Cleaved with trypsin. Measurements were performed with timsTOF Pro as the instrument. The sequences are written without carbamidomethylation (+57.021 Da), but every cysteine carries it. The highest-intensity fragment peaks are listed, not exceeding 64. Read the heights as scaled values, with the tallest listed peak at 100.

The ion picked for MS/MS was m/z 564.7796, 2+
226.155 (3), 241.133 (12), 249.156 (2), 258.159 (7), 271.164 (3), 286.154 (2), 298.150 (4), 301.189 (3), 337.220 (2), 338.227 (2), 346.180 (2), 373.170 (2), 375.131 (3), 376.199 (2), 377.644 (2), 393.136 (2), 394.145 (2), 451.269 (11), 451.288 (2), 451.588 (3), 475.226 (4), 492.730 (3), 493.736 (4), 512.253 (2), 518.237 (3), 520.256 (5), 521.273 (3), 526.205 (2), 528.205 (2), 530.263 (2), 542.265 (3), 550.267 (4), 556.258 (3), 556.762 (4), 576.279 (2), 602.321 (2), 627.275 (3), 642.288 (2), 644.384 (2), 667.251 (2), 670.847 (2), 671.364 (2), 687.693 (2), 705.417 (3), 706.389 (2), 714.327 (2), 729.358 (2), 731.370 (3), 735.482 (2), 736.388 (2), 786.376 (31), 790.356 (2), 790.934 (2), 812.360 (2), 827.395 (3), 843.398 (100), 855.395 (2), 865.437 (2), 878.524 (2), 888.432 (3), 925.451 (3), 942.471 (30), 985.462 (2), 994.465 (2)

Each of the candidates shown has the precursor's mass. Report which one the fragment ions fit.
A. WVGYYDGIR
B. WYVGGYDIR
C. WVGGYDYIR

Option C, WVGGYDYIR.

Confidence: 98%
Annotated peaks: 258.159 = a2 | 286.154 = b2 | 451.269 = y3 | 556.258 = precursor-NH3²⁺ | 556.762 = precursor-NH3²⁺+i | 729.358 = y5 | 786.376 = y6 | 843.398 = y7 | 925.451 = y8-NH3 | 942.471 = y8